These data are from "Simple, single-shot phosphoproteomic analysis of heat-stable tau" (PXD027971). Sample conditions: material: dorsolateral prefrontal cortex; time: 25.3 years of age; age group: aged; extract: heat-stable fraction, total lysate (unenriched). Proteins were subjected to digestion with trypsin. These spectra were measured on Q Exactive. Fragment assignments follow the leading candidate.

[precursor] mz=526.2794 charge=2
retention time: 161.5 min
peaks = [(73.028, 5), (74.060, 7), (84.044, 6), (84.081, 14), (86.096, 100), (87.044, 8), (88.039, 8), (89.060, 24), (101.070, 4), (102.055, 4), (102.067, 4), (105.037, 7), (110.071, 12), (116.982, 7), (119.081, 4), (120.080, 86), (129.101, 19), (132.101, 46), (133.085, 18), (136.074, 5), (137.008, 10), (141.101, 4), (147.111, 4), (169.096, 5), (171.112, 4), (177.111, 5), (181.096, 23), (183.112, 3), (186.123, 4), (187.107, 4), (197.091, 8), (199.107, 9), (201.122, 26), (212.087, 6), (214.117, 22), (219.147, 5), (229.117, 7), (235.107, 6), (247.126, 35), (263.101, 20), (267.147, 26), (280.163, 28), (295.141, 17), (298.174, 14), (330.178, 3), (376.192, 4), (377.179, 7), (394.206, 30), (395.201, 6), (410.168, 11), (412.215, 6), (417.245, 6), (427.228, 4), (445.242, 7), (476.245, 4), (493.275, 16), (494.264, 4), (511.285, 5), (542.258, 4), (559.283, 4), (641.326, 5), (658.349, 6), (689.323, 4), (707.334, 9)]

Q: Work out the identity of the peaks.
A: 132.101 y1, 247.126 y2, 214.117 b2, 412.215 b4, 511.285 b5, 658.349 b6, 229.117 y2-H2O, 197.091 b2-NH3, 394.206 b4-H2O, 493.275 b5-H2O, 494.264 b5-NH3, 641.326 b6-NH3, 186.123 a2, 171.112 int. PT-CO, 181.096 int. PT-H2O, 183.112 int. TV-H2O, 199.107 int. PT, 201.122 int. TV, 235.107 int. FD-CO, 263.101 int. FD, 267.147 int. FF-CO, 280.163 int. PTV-H2O, 295.141 int. FF, 298.174 int. PTV, 410.168 int. FFD, 445.242 int. PTVF, 707.334 int. PTVFFD, 74.060 imm(T), 86.096 imm(L/I), 88.039 imm(D), 120.080 imm(F)

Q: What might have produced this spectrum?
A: VNPTVFFDI [99%]

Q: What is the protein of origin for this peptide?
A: Peptidyl-prolyl cis-trans isomerase A (PPIA, P62940, Macaca mulatta), residues 2 to 10 (not unique: other genes encoding it, 18).

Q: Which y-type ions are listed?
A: y1 and y2.

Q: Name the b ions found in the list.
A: b2, b4, b5 and b6.

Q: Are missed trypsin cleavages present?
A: The peptide contains none.